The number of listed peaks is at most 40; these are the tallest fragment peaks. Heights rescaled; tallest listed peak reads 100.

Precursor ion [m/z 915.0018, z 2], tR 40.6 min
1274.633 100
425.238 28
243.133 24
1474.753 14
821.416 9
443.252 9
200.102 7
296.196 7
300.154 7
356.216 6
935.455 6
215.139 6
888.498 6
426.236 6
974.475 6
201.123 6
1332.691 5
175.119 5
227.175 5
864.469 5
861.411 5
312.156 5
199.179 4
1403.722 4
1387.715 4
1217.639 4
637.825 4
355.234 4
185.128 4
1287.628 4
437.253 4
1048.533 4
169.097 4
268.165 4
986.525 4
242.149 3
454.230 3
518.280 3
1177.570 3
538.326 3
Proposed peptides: {"ILQAADTDISALVEIEK": 0.90}
Chemical formula: C80H137N19O29 | Observed mass: 1827.989 Da | Residues whose order the peaks leave open: T7-I9, S10-V13, E14-K17
Fragment matches: 199.179 a2; 227.175 b2; 355.234 b3; 518.280 y4; 888.498 y8; 1217.639 y11; 1332.691 y12; 1403.722 y13; 1474.753 y14

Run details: The specimen is from Nicotiana benthamiana. Recorded for this sample: material: leaf; treatment: biotin labelling; time: 30 min; extract: streptavidin enrichment of biotinylated proteins. Peptides were generated by digestion with trypsin. Recorded with HCD fragmentation (instrument: Q Exactive).